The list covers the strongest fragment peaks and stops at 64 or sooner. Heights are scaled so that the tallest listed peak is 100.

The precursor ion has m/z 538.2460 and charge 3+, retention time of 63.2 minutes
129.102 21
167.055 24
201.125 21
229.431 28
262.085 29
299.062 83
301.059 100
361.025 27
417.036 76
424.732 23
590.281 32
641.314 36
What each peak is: y7 2+ 424.732, y10 2+ 590.281, b2 262.085
Putative peptide: M[+15.9949]NATTDDSLESTRR [60%]; alternatively another sequence or form [40%]
Measured neutral mass: 1611.716 Da

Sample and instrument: Sample origin: Caenorhabditis elegans. Conditions of this sample: material: whole animals, neuronal proteins labelled by TurboID; genotype: pan-neuronal pkc-1(A160E) gain of function; pan-neuronal TurboID; time: young adult; extract: streptavidin-enriched proteins, total peptides. Enzyme used for proteolysis: trypsin. Mass spectrometer Q Exactive HF, fragmentation HCD.